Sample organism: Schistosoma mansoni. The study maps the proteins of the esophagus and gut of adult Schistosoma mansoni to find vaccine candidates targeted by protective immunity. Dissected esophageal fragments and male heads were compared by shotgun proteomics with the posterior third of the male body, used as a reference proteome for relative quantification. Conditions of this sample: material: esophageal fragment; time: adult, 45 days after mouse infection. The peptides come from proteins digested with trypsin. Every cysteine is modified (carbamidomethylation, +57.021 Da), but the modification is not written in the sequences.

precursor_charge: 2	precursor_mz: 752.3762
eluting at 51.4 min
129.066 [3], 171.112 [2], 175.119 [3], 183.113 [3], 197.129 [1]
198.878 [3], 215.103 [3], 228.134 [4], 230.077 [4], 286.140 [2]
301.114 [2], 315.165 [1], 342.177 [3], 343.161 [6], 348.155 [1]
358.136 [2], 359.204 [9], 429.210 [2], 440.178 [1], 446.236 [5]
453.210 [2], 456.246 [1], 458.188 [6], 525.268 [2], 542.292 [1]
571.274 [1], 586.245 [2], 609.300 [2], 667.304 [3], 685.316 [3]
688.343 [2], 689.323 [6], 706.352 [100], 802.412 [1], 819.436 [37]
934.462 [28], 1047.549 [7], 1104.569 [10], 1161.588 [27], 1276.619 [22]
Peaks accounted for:
b2+: 129.066
AV internal: 171.112
y1+: 175.119
VD internal: 215.103
b3+: 228.134
DGG internal: 230.077
AVD internal: 286.140
a4+: 315.165
y3-NH3+: 342.177
b4+: 343.161
PYS internal: 348.155
y3+: 359.204
y4-NH3+: 429.210
y4+: 446.236
y5+: 609.300
b8-H2O+: 667.304
b8+: 685.316
y13++: 688.343
y6-NH3+: 689.323
y6+: 706.352
y7-NH3+: 802.412
y7+: 819.436
y8+: 934.462
y9+: 1047.549
y10+: 1104.569
y11+: 1161.588
y12+: 1276.619
Best candidate: GAVDGGLDIPYSPSR
Estimated probability: 0.99
Calculated mass: 1502.7365 Da; Precursor mass error: +0.9 ppm; Backbone bonds with an ion: 12 of 14; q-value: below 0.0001; Protein: Large ribosomal subunit protein uL18 (A0A5K4FC15); Observed mass: 1502.738 Da